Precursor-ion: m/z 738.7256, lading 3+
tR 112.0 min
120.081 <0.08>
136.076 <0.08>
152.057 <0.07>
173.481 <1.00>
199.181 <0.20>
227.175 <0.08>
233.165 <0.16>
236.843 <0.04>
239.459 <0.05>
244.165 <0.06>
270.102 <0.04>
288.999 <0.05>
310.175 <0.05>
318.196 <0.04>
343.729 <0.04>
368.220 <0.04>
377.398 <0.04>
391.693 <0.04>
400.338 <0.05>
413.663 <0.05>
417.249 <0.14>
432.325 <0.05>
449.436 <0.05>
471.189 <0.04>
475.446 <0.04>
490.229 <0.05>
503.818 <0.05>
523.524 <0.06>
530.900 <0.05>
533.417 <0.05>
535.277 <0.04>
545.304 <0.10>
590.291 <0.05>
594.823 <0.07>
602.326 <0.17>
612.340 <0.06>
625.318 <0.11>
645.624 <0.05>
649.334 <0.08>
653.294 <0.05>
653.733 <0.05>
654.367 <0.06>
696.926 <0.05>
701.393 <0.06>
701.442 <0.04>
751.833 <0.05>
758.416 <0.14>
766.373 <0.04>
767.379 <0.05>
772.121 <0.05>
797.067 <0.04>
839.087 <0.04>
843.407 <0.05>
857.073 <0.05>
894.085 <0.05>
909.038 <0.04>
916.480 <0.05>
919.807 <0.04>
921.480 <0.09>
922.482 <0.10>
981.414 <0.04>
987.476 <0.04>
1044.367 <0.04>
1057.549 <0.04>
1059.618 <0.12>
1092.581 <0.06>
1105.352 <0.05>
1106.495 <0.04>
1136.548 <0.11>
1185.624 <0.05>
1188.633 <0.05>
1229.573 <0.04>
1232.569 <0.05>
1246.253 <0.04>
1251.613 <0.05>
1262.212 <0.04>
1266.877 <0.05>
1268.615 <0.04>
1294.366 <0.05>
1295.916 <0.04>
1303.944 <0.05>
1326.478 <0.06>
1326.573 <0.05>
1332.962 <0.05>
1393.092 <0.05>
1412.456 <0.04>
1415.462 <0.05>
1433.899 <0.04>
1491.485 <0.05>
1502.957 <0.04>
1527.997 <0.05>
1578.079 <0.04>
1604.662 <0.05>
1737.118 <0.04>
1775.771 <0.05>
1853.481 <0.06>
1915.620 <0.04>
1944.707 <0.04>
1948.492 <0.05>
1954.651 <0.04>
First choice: FIPAYSAYLPGLYGVGPTTAR - probable
Precursor mass error: +1.3 ppm | Protein's organism: Chlamydomonas reinhardtii | Stretches of unproven order: F1-L9, P10-L12, P17-R21
Fragment assignments:
y6: 602.33
a2: 233.17
y8: 758.42
y5: 545.30
y9 13C: 922.48
y9: 921.48
imm Y: 136.08
imm F: 120.08
y12++: 594.82
y7: 701.39
y12: 1188.63

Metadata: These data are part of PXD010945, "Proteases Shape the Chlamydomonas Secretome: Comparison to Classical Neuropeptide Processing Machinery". The sample under study is from Chlamydomonas reinhardtii. Conditions of this sample: material: soluble secretome of mating gametes; extract: SDS-PAGE gel slice, tryptic digest. The peptides result from digestion with trypsin. How were the spectra acquired? On Orbitrap Fusion, using HCD.